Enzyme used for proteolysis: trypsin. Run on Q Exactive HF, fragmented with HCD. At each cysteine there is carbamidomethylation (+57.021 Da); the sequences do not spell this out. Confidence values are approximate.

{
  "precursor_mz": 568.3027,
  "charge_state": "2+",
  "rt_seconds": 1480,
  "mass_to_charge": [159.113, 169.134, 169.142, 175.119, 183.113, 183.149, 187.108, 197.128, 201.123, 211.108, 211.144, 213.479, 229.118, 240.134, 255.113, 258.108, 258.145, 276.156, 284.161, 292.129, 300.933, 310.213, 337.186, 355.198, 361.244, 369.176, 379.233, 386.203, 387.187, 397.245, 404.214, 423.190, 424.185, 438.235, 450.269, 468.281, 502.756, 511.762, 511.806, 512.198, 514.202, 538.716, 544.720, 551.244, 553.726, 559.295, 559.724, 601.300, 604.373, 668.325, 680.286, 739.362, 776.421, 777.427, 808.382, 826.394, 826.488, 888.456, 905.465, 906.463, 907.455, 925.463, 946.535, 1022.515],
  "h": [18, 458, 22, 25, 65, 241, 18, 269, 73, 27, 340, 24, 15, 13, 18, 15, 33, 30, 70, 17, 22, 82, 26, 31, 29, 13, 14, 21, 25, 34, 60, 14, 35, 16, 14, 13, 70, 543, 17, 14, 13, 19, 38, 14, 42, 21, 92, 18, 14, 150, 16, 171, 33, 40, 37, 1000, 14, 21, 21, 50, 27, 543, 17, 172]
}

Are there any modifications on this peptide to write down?
Nope.

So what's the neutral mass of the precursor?
1134.591 Da, calculated as (m/z − 1.00728) × 2.

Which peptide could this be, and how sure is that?
  LPVSATYQEK (secure, 99%)

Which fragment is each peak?
159.113: internal-VS-CO
169.134: internal-PV-CO
183.149: a2+
187.108: internal-VS
197.128: internal-PV
211.144: b2+
258.108: internal-QE
258.145: y2-H2O+
276.156: y2+
284.161: internal-PVS
292.129: internal-YQ
310.213: b3+
355.198: internal-PVSA
379.233: b4-H2O+
386.203: y3-H2O+
387.187: y3-NH3+
397.245: b4+
404.214: y3+
423.190: internal-SATY
450.269: b5-H2O+
468.281: b5+
502.756: y9-H2O++
511.762: y9++
559.295: parent-H2O++
668.325: y5+
739.362: y6+
808.382: y7-H2O+
826.394: y7+
907.455: y8-H2O+
925.463: y8+
1022.515: y9+

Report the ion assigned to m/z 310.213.
What appears at m/z 310.213 is b3+, namely the first 3 residues (LPV), charge 1+.

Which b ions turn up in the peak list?
b2, b3, b4 and b5.

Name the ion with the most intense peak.
The identity of the m/z 826.394 peak is y7+: the last 7 residues (SATYQEK), charge 1+.